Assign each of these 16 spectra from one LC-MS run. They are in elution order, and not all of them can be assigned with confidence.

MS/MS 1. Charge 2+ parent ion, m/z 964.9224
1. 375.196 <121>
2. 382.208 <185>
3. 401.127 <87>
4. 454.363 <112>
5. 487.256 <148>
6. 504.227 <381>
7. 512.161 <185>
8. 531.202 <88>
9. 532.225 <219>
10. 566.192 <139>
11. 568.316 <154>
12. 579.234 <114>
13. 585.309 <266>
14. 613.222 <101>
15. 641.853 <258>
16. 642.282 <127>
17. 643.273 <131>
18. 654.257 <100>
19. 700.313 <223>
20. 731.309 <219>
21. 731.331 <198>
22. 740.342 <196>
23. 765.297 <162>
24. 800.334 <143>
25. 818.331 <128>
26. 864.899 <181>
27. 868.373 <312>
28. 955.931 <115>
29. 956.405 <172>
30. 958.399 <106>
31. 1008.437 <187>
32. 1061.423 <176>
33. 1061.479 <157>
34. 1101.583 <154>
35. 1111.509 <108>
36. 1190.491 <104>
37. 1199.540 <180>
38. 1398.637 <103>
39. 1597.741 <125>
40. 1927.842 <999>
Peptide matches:
1) DSESLQASSGVENSYNNK 0.90
Error: -4.8 ppm
Matched intensity: 31%
Observed mass: 1927.830 Da
Residues whose order the peaks leave open: D1-E3, S4-L5, Q6-A7, S9-V11, E12-Y15, N16-K18
Ion assignments: [(375.196, "y3"), (868.373, "y7"), (1111.509, "y10"), (1597.741, "y15"), (532.225, "b5"), (731.331, "b7"), (1061.479, "b11"), (504.227, "y9-NH3^2"), (401.127, "b4-H2O"), (642.282, "b6-H2O"), (800.334, "b8-H2O"), (955.931, "parent-H2O^2"), (956.405, "parent-NH3^2")]

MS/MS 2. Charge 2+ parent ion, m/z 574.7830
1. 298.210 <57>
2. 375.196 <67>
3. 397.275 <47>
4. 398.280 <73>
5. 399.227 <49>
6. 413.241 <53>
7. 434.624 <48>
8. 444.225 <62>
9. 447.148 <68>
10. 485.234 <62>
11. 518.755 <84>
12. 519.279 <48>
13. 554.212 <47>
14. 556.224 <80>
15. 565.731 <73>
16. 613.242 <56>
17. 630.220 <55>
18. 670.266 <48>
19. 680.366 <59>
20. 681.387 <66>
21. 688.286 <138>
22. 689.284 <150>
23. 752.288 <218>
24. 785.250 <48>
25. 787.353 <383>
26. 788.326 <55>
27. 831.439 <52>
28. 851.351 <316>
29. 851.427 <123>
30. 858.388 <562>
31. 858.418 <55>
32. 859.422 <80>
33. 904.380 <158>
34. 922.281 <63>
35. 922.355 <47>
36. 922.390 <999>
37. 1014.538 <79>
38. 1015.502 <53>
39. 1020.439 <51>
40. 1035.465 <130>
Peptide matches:
1) ILAVDM[+15.9949]DAER 0.99
Error: -2.5 ppm
Matched intensity: 62%
Observed mass: 1147.551 Da
Residues whose order the peaks leave open: D5-D7, A8-R10
Ion assignments: [(375.196, "y3"), (752.288, "y6"), (851.351, "y7"), (922.390, "y8"), (1035.465, "y9"), (298.210, "b3"), (397.275, "b4"), (688.286, "y6-CH4SO"), (787.353, "y7-CH4SO"), (858.388, "y8-CH4SO"), (904.380, "y8-H2O")]

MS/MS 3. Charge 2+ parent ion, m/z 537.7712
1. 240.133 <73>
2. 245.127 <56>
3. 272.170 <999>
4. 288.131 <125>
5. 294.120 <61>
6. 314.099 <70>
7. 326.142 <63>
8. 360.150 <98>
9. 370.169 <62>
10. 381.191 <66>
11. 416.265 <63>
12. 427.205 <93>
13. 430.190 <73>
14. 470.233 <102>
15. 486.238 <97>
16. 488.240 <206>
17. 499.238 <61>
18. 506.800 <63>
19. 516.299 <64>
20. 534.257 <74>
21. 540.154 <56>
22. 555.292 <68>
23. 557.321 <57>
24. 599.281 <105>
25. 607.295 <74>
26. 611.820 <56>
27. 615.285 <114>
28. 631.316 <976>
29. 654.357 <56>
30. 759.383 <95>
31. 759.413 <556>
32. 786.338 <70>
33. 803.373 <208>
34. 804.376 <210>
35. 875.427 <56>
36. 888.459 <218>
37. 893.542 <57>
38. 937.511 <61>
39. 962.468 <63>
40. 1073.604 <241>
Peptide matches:
1) WEKPFDPR 0.99
Error: -1.5 ppm
Matched intensity: 61%
Observed mass: 1073.528 Da
Residues whose order the peaks leave open: F5-D6, P7-R8
Ion assignments: [(272.170, "y2"), (534.257, "y4"), (631.316, "y5"), (759.413, "y6"), (888.459, "y7"), (803.373, "b6"), (370.169, "y3-NH3"), (427.205, "b3-NH3"), (786.338, "b6-NH3"), (288.131, "a2"), (245.127, "int(PF)"), (804.376, "b6 M+1")]

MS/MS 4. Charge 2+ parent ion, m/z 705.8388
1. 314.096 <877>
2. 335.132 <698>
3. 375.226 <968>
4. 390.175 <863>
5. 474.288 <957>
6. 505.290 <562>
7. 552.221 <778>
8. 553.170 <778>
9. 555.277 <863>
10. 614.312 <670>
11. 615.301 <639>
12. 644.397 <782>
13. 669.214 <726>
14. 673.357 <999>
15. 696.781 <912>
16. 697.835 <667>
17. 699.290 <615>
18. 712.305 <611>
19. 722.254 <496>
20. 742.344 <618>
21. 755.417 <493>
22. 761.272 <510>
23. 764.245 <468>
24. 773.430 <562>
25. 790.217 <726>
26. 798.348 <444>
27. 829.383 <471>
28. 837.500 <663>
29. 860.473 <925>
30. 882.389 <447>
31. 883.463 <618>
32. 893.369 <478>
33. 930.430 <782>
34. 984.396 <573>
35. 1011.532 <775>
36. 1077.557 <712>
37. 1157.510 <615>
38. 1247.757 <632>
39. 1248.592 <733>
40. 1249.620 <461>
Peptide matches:
1) YGNTDSEGIVEVK 0.99
Error: -3.1 ppm
Matched intensity: 22%
Observed mass: 1409.663 Da
Residues whose order the peaks leave open: Y1-N3, T4-D5, G8-I9, E11-K13
Ion assignments: [(375.226, "y3"), (474.288, "y4"), (644.397, "y6"), (773.430, "y7"), (860.473, "y8"), (335.132, "b3"), (755.417, "y7-H2O"), (615.301, "y12-H2O^2")]

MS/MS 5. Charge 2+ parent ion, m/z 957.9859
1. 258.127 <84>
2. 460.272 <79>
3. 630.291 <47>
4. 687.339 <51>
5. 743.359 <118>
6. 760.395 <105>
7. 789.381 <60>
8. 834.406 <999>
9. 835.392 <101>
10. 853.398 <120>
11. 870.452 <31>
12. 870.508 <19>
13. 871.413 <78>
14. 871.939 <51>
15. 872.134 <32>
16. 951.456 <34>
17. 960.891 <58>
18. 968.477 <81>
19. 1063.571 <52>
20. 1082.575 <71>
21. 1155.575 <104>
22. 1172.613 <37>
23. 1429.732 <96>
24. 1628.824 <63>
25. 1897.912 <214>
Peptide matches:
1) TGQSIQQQPIPQNSNFK 0.90
Error: -1.2 ppm
Matched intensity: 62%
Observed mass: 1913.957 Da
Residues whose order the peaks leave open: T1-Q3, S4-Q7, P11-K17
Ion assignments: [(834.406, "y7"), (1172.613, "y10"), (1628.824, "y14"), (743.359, "b7"), (871.413, "b8"), (968.477, "b9"), (1155.575, "y10-NH3"), (870.452, "y15-NH3^2"), (853.398, "b8-H2O"), (951.456, "b9-NH3"), (1063.571, "b10-H2O")]

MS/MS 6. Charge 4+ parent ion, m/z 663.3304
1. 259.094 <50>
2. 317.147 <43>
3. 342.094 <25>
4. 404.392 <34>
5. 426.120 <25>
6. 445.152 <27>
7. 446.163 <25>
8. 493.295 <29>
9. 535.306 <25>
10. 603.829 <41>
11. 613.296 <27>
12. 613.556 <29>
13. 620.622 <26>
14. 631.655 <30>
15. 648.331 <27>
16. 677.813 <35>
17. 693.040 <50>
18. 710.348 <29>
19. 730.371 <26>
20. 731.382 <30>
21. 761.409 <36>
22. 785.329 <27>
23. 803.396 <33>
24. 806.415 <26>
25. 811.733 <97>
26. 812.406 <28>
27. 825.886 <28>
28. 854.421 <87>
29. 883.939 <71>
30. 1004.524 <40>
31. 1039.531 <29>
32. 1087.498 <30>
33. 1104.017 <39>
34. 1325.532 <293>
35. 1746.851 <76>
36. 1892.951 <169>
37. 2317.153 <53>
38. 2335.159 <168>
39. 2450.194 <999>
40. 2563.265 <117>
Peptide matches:
1) SLDEEAIKEDDSIHWERPQKPK 0.60
Observed mass: 2649.292 Da
Ion assignments: [(1892.951, "y15"), (631.655, "y15^3"), (2335.159, "y19"), (2450.194, "y20"), (2563.265, "y21"), (1746.851, "y14-H2O"), (2317.153, "y19-H2O"), (445.152, "int(DEEA)")]

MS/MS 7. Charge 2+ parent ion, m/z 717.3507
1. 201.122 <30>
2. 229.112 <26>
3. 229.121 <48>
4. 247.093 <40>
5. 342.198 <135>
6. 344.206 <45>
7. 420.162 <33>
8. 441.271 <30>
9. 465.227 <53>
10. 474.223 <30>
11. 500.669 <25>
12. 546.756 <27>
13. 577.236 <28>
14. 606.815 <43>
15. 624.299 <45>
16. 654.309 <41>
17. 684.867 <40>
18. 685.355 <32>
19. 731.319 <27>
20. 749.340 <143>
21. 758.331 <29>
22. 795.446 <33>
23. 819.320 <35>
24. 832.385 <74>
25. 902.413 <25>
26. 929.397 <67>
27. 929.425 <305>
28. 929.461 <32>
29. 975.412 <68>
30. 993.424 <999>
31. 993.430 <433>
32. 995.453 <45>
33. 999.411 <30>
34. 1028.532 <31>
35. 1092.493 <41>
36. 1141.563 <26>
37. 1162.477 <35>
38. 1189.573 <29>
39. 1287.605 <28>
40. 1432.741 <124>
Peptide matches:
1) DLLVPM[+15.9949]SSTSPDR 0.90
Error: +0.0 ppm
Matched intensity: 40%
Observed mass: 1432.687 Da
Residues whose order the peaks leave open: D1-L2, P5-M6, S7-T9, S10-R13
Ion assignments: [(474.223, "y4"), (749.340, "y7"), (993.430, "y9"), (1092.493, "y10"), (546.756, "y10^2"), (229.121, "b2"), (342.198, "b3"), (441.271, "b4"), (685.355, "b6"), (731.319, "y7-H2O"), (929.425, "y9-CH4SO"), (975.412, "y9-H2O"), (201.122, "a2")]

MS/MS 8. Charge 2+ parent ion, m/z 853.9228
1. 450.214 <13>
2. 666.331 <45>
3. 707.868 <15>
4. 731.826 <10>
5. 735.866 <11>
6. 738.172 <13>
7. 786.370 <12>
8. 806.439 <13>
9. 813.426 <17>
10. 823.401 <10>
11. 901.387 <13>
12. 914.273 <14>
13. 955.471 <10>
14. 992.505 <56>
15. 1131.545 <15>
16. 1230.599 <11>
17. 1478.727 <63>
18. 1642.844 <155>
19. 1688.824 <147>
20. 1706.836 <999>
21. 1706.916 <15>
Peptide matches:
1) EVFTTHADLSGVM[+15.9949]GVK 0.90
Error: -2.0 ppm
Matched intensity: 73%
Observed mass: 1705.831 Da
Residues whose order the peaks leave open: E1-V2, T5-H6, L9-K16
Ion assignments: [(806.439, "y8"), (992.505, "y10"), (1230.599, "y12"), (666.331, "y13^2"), (1478.727, "y14"), (786.370, "b7"), (901.387, "b8"), (1706.836, "parent")]

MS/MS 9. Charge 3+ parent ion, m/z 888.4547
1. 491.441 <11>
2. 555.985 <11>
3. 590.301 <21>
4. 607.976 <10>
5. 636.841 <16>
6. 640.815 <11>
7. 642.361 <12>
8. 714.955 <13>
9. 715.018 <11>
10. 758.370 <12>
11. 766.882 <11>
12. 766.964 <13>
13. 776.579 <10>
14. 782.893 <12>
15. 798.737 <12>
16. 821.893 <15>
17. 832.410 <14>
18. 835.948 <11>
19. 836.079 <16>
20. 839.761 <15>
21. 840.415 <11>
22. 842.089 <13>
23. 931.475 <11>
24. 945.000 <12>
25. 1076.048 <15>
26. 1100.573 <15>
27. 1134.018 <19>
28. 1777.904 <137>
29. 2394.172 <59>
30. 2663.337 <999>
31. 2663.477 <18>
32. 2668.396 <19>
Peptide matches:
1) VAVKDEDSIHWQRPEIQLQEDK 0.60
Observed mass: 2662.342 Da
Ion assignments: [(1076.048, "y17^2"), (2394.172, "y19"), (640.815, "b11^2"), (782.893, "b13^2"), (945.000, "y15-H2O^2"), (2663.337, "parent")]

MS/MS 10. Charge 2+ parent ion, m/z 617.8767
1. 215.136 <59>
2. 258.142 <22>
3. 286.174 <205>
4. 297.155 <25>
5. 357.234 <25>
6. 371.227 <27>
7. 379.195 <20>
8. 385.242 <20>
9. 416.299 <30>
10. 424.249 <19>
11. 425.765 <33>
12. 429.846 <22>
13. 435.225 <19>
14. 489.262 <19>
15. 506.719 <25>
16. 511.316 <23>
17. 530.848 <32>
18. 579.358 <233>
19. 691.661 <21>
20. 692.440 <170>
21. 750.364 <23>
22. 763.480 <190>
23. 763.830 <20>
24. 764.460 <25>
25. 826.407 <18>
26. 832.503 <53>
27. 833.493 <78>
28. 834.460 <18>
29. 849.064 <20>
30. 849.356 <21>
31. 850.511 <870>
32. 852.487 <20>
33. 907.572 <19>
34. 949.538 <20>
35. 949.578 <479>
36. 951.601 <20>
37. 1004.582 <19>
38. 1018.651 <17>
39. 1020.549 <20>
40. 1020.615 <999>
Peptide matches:
1) TIAVSALYIKR 0.99
Error: -4.6 ppm
Matched intensity: 87%
Observed mass: 1233.739 Da
Residues whose order the peaks leave open: T1-I2, I9-R11
Ion assignments: [(416.299, "y3"), (579.358, "y4"), (692.440, "y5"), (763.480, "y6"), (850.511, "y7"), (425.765, "y7^2"), (949.578, "y8"), (1020.615, "y9"), (215.136, "b2"), (286.174, "b3"), (385.242, "b4"), (832.503, "y7-H2O"), (833.493, "y7-NH3"), (258.142, "int(AVS)"), (371.227, "int(IAVS)"), (435.225, "int(SALY)")]

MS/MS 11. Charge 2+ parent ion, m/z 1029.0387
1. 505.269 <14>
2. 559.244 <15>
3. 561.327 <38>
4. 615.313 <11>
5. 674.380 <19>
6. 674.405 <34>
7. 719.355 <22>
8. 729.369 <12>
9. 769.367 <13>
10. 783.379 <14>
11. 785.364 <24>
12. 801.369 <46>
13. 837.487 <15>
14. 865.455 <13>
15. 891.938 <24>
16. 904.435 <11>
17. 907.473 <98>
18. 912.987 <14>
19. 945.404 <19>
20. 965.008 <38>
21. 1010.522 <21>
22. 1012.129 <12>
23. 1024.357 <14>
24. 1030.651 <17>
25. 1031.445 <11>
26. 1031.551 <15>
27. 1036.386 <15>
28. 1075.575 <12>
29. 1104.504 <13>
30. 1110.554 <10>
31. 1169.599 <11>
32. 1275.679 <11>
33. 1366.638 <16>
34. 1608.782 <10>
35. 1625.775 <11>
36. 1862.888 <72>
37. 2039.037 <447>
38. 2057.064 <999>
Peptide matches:
1) QLSTGQNAPSHVYLEVVSK 0.90
Error: +1.9 ppm
Matched intensity: 54%
Observed mass: 2056.063 Da
Residues whose order the peaks leave open: L2-Q6, N7-V12, V16-K19
Ion assignments: [(561.327, "y5"), (674.405, "y6"), (837.487, "y7"), (965.008, "y18^2"), (615.313, "b6"), (1625.775, "b15"), (783.379, "b8-NH3"), (1104.504, "b11-NH3"), (1366.638, "b13-NH3"), (1608.782, "b15-NH3"), (2057.064, "parent")]

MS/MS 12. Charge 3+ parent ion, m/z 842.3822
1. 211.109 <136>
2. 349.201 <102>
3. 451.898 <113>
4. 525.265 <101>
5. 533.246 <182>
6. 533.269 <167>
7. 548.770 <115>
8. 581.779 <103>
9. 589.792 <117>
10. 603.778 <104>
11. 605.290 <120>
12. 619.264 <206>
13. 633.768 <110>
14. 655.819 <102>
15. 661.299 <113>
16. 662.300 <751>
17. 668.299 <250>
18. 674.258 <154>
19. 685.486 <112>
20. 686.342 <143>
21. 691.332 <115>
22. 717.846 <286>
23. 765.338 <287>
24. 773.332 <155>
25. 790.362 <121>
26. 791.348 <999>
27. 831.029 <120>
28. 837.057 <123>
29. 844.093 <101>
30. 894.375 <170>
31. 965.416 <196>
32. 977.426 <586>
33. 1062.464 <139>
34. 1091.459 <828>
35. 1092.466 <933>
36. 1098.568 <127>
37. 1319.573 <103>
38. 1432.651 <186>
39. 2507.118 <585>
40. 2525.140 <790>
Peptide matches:
1) YKESEQEAQIEVNWEEEAASR 0.99
Error: -4.2 ppm
Matched intensity: 62%
Observed mass: 2524.125 Da
Residues whose order the peaks leave open: Y1-E3, S4-Q6, E17-R21
Ion assignments: [(533.269, "y5"), (662.300, "y6"), (791.348, "y7"), (977.426, "y8"), (1091.459, "y9"), (1319.573, "y11"), (1432.651, "y12"), (211.109, "b3^2"), (765.338, "b6"), (894.375, "b7"), (965.416, "b8"), (603.778, "b10^2"), (668.299, "b11^2"), (717.846, "b12^2"), (773.332, "y7-H2O"), (619.264, "b5-H2O"), (1092.466, "y9 M+1")]

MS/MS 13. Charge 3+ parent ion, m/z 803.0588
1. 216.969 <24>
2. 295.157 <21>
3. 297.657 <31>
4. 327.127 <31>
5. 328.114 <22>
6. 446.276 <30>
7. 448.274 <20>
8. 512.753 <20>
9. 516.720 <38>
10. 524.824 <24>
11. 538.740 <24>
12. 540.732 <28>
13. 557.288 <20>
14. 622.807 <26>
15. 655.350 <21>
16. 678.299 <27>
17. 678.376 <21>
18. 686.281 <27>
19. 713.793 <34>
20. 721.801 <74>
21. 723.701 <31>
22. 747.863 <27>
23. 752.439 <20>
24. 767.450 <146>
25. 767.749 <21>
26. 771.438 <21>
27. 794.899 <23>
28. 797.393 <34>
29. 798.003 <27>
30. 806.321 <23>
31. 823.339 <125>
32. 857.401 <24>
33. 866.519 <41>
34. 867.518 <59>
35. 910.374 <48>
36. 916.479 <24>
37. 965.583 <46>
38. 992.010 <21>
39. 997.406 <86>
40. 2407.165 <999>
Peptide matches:
1) [-17.0265]-QQNAHGGFSSTQDTVVALHALSR 0.90
Error: -5.4 ppm
Matched intensity: 72%
Observed mass: 2406.155 Da
Residues whose order the peaks leave open: Q1-A4, H5-F8, T11-T14, A17-H19, A20-R23
Ion assignments: [(446.276, "y4"), (767.450, "y7"), (866.519, "y8"), (965.583, "y9"), (992.010, "y19^2"), (823.339, "b8"), (910.374, "b9"), (997.406, "b10"), (721.801, "b14^2"), (524.824, "y10-H2O^2"), (806.321, "b8-NH3"), (540.732, "b11-H2O^2"), (797.393, "parent-NH3^3"), (2407.165, "parent")]

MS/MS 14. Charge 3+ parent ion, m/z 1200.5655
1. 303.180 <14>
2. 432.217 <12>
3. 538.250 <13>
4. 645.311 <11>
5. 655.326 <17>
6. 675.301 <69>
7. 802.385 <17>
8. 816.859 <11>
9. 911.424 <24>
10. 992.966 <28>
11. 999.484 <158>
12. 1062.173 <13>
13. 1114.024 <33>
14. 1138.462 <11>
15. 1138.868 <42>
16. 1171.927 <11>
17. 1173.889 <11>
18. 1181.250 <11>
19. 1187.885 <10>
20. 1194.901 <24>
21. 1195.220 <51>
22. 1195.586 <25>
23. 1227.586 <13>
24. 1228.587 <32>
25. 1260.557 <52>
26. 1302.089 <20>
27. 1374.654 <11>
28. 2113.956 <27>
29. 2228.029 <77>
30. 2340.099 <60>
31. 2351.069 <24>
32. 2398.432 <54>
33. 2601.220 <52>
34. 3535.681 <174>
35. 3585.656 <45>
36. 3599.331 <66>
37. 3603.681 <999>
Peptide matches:
1) ADAQQNKFNKDQQSAFYEILNM[+15.9949]PNLNEEQR 0.90
Error: -0.0 ppm
Matched intensity: 25%
Observed mass: 3598.675 Da
Residues whose order the peaks leave open: A1-S14, A15-F16, P23-L25, N26-E27, Q29-R30
Ion assignments: [(303.180, "y2"), (432.217, "y3"), (675.301, "y5"), (999.484, "y8"), (1260.557, "y10"), (802.385, "b14^2"), (911.424, "b16^2"), (992.966, "b17^2"), (2113.956, "b18"), (1114.024, "b19^2"), (2340.099, "b20"), (1227.586, "b21^2"), (2601.220, "b22"), (1194.901, "parent-NH3^3")]

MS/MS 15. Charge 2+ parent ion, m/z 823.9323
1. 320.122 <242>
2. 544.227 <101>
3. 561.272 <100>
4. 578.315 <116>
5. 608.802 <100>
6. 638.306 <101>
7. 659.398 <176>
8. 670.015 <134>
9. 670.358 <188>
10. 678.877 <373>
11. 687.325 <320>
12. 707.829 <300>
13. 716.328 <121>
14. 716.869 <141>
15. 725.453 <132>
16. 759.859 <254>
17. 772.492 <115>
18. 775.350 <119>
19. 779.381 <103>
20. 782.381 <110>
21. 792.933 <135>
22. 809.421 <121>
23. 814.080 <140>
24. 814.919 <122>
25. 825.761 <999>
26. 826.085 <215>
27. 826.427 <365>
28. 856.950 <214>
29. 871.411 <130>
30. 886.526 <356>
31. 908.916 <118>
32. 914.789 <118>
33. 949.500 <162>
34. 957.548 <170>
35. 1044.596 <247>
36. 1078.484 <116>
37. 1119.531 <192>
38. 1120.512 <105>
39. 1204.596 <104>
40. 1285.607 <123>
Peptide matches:
1) TLLQIGVM[+15.9949]PM[+15.9949]LNER 0.60
Observed mass: 1645.850 Da
Ion assignments: [(1078.484, "y9"), (716.869, "y12^2"), (725.453, "b7"), (814.919, "parent-H2O^2")]

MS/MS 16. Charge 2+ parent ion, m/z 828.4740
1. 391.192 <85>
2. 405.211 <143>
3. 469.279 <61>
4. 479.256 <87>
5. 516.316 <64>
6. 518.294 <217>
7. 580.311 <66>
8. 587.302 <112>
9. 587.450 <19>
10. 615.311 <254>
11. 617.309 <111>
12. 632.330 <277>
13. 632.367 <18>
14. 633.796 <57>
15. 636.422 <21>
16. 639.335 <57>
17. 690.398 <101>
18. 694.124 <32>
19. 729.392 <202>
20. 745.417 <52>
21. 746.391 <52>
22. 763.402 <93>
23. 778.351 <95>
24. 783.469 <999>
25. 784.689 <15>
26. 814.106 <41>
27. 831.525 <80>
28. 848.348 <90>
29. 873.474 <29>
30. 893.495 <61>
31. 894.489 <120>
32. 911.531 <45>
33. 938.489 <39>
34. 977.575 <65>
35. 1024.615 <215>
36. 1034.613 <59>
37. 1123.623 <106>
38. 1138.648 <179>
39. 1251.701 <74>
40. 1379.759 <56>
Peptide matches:
1) YLQLNLQPAVGQALK 0.99
Error: -4.3 ppm
Matched intensity: 62%
Observed mass: 1654.933 Da
Residues whose order the peaks leave open: Y1-L2, P8-V10, G11-K15
Ion assignments: [(516.316, "y5"), (783.469, "y8"), (911.531, "y9"), (1024.615, "y10"), (1138.648, "y11"), (690.398, "y13^2"), (405.211, "b3"), (518.294, "b4"), (632.330, "b5"), (745.417, "b6"), (873.474, "b7"), (894.489, "y9-NH3"), (615.311, "b5-NH3"), (1123.623, "b10-NH3")]

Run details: Digest: trypsin.